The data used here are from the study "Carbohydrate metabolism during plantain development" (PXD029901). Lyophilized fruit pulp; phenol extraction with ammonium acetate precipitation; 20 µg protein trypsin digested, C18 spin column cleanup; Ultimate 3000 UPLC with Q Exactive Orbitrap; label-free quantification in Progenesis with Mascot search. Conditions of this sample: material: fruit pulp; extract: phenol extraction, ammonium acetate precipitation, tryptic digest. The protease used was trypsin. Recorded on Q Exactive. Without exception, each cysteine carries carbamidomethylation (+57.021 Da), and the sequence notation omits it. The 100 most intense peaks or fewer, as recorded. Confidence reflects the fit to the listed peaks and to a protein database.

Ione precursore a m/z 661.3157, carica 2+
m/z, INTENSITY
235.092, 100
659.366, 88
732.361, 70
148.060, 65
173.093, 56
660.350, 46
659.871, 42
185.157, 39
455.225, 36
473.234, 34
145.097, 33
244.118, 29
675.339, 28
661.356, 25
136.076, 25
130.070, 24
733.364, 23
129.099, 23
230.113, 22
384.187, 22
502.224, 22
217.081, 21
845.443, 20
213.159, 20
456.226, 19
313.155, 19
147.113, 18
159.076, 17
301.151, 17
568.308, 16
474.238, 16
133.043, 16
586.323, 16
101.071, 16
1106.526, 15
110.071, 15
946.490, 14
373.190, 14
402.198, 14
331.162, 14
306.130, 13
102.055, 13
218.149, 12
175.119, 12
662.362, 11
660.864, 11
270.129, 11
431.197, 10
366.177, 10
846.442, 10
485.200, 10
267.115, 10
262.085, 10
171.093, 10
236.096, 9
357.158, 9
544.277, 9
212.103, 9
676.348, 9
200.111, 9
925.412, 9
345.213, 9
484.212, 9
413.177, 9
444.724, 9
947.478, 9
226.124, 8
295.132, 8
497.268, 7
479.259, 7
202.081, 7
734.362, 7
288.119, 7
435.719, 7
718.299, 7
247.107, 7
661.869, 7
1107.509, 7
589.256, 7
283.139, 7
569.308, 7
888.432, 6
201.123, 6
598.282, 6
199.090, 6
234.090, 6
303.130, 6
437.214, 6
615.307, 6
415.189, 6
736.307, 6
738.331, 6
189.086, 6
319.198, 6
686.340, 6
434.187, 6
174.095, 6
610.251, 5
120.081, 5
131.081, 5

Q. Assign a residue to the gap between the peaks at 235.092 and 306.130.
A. Peak-to-peak difference 71.038; matches alanine (A), residue mass 71.037.

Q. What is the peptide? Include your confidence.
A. TAASAALSNTQASE
P(correct): 99%

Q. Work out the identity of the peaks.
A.
101.07 imm(Q)
102.06 imm(E)
145.10 a2
148.06 y1
173.09 b2
174.10 b2 isotope
212.10 internal AAS-H2O
217.08 y2-H2O
230.11 internal AAS
235.09 y2
236.10 y2 isotope
283.14 internal TQA-H2O
288.12 y3-H2O
301.15 internal TQA
303.13 internal SNT
306.13 y3
313.16 b4-H2O
331.16 b4
384.19 b5-H2O
402.20 b5
415.19 internal NTQA
434.19 y4
455.23 b6-H2O
456.23 b6-H2O isotope
473.23 b6
568.31 b7-H2O
569.31 b7-H2O isotope
586.32 b7
718.30 y7-H2O
736.31 y7
888.43 b10
Apparently also in the isolation window: IVCTIGPSTNTR, 2+, precursor 659.84. Ions: y1 175.12, b2 213.16, b3 373.19, b4 474.24, y6 675.34, y7 732.36, y8 845.44, y9 946.49, y10 1106.53